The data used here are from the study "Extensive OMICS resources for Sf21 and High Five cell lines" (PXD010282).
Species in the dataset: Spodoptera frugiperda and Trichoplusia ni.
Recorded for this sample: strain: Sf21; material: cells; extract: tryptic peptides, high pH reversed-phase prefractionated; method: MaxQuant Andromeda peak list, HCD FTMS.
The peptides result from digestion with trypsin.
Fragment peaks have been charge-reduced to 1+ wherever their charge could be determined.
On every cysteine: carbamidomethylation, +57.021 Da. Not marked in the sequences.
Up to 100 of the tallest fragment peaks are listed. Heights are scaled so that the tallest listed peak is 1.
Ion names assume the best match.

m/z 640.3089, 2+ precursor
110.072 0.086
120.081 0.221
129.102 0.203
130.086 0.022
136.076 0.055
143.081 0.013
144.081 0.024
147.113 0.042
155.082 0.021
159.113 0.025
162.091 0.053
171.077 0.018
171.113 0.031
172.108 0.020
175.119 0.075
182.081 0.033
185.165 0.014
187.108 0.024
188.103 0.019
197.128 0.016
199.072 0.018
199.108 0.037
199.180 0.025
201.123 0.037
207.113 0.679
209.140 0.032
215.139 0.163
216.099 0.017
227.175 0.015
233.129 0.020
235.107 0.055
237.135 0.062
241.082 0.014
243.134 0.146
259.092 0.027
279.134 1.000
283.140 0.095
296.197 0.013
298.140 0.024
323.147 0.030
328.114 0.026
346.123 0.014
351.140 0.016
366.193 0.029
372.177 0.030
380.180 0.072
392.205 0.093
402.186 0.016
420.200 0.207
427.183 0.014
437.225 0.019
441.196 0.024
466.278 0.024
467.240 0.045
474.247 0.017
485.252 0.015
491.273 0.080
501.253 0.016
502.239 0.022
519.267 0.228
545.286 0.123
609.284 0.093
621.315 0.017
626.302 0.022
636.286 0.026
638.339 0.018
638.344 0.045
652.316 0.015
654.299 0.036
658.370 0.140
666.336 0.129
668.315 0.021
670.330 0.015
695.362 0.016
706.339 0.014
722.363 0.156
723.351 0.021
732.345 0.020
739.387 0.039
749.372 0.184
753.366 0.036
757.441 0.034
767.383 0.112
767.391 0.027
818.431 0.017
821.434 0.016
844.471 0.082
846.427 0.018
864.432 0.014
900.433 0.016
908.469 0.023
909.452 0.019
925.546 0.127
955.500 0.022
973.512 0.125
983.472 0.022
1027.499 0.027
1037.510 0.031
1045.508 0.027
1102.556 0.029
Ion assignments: y1 +Y at 182.081, y2 +P at 279.134, y3 +T at 380.180, y9 at 1045.508, b2 +SF at 235.107, b6 at 654.299, b7 +V at 753.366, b8 +F at 900.433, y9-H2O at 1027.499, b6-H2O at 636.286, b9-H2O at 983.472, a2 at 207.113, a6 at 626.302, internal-PGQ at 283.140, internal-GQH at 323.147, internal-PGQH at 420.200, internal-HVFT at 485.252, internal-PGQHV at 519.267, internal-PGQHVF at 666.336, Imm-H at 110.072, Imm-F at 120.081, Imm-Y at 136.076
Peptide: SFPGQHVFTPY
Reliability: very strong, 99%
Not ruled out: none close
Calculated mass: 1278.6033 Da
Bond coverage: 6 of 10
Measured neutral mass: 1278.603 Da
Order not shown by the fragments: S1-F2, P3-H6